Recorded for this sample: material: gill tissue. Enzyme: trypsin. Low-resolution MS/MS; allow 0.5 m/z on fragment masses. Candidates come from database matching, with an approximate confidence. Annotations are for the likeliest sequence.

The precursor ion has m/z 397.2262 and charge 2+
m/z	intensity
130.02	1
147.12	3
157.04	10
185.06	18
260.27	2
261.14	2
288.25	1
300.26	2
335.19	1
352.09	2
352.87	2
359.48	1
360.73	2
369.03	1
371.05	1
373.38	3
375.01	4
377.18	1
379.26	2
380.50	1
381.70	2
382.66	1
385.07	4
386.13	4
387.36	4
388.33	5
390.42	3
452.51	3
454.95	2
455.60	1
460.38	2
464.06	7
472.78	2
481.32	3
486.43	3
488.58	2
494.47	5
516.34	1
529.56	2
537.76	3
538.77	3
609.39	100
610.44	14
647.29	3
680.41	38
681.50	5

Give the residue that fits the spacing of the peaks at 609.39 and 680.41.
Measured gap 71.02 versus residue mass 71.04: a match to alanine (A).

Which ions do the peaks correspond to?
147.12 [y(1)] | 494.47 [y(4)] | 609.39 [y(5)] | 680.41 [y(6)] | 185.06 [b(2)] | 300.26 [b(3)] | 387.36 [b(4)] | 647.29 [b(6)] | 390.42 [y(3)-NH3] | 157.04 [a(2)] | 388.33 [prec-H2O++] | 610.44 [y(5) iso1] | 681.50 [y(6) iso1]

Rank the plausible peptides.
IADSFIK
Confidence: very strong, 98%

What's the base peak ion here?
The peak at m/z 609.39 is assigned to y(5), which represents the last 5 residues (DSFIK), charge 1+.

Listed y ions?
y1, y4, y5 and y6.